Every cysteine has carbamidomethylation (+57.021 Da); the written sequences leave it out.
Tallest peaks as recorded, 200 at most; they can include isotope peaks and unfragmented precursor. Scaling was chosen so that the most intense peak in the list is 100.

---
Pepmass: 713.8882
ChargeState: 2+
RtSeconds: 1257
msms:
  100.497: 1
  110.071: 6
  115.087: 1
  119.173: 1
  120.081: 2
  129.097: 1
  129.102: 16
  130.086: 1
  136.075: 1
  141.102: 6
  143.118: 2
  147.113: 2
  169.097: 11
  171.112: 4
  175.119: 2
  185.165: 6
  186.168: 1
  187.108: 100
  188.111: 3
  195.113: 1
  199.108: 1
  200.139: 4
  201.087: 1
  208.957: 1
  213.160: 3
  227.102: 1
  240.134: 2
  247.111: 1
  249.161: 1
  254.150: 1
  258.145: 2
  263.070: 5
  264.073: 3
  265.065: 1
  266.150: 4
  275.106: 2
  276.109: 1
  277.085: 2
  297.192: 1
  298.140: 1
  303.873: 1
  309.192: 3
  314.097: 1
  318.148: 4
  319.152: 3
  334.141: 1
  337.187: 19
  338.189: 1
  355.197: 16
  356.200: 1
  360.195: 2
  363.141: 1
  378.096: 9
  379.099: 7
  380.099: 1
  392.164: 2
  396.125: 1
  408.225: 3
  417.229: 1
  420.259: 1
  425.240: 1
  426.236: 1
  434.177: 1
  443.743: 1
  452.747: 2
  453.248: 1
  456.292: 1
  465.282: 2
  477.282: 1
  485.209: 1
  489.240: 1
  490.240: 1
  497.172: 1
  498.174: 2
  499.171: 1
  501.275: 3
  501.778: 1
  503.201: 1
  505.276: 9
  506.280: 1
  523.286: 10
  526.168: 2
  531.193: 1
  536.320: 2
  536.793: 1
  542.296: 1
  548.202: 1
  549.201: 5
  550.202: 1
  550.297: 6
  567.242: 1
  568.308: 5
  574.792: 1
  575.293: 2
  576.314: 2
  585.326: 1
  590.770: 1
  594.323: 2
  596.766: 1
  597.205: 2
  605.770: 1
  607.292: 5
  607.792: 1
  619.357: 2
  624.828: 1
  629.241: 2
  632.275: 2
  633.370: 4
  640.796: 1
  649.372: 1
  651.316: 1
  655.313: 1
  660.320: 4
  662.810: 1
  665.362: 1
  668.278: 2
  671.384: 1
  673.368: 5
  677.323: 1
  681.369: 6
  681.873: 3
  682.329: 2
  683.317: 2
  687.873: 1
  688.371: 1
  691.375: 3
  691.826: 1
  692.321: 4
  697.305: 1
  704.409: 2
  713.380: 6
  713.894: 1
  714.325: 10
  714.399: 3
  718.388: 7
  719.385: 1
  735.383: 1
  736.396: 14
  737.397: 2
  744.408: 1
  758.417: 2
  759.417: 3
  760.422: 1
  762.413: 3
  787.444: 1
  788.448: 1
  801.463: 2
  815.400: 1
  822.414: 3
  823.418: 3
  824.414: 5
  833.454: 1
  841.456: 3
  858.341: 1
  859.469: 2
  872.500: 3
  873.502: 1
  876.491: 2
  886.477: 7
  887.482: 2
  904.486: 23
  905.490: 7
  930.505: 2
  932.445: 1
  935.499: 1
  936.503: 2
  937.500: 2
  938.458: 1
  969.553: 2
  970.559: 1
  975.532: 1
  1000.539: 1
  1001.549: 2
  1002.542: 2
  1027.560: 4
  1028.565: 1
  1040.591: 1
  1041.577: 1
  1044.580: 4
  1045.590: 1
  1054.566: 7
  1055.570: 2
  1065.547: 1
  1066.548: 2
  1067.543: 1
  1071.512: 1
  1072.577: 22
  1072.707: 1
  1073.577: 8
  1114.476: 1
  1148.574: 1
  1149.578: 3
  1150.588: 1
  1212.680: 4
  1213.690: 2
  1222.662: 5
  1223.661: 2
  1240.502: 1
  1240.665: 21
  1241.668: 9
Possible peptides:
* EAAKPAPAPAPAPAPA (99%)
PTMs: none; Formula: C65H103N17O19; Mass error: +0.2 ppm; Explained intensity: 58%; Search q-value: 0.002; Protein match: Myosin light chain 4 (MYL4, P12829); Residues: 11-26; Neutral mass: 1425.762 Da; Residues the ladder does not order: A3-K4, P15-A16
Ion assignments:
* 187.108 = y2
* 258.145 = y3
* 355.197 = y4
* 426.236 = y5
* 523.286 = y6
* 594.323 = y7
* 691.375 = y8
* 762.413 = y9
* 859.469 = y10
* 930.505 = y11
* 1027.560 = y12
* 649.372 = y15^2
* 201.087 = b2
* 568.308 = b6
* 665.362 = b7
* 736.396 = b8
* 833.454 = b9
* 417.229 = b9^2
* 904.486 = b10
* 452.747 = b10^2
* 1001.549 = b11
* 501.275 = b11^2
* 1072.577 = b12
* 536.793 = b12^2
* 1240.665 = b14
* 169.097 = y2-18
* 240.134 = y3-18
* 337.187 = y4-18
* 550.297 = b6-18
* 718.388 = b8-18
* 408.225 = b9-18^2
* 886.477 = b10-18
* 443.743 = b10-18^2
* 1054.566 = b12-18
* 576.314 = b13-18^2
* 1222.662 = b14-18
* 876.491 = a10
* 1044.580 = a12
* 1212.680 = a14
* 200.139 = int. AK
* 266.150 = int. PAP
* 297.192 = int. AKP
* 505.276 = int. PAPAPA
* 188.111 = y2 iso1
* 338.189 = y4-18 iso1
* 356.200 = y4 iso1
* 453.248 = b10^2 iso1
* 501.778 = b11^2 iso1
* 506.280 = int. PAPAPA iso1
* 719.385 = b8-18 iso1
* 737.397 = b8 iso1
* 887.482 = b10-18 iso1
* 905.490 = b10 iso1
* 1028.565 = y12 iso1
* 1045.590 = a12 iso1
* 1055.570 = b12-18 iso1
* 1073.577 = b12 iso1
* 1213.690 = a14 iso1
* 1223.661 = b14-18 iso1
* 1241.668 = b14 iso1

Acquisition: Organism(s): Homo sapiens. Conditions of this sample: material: right atrium biopsy; clinical group: mitral valve regurgitation; fraction: 2. The peptides result from digestion with trypsin. The measurements used Q Exactive as the mass spectrometer and HCD for fragmentation.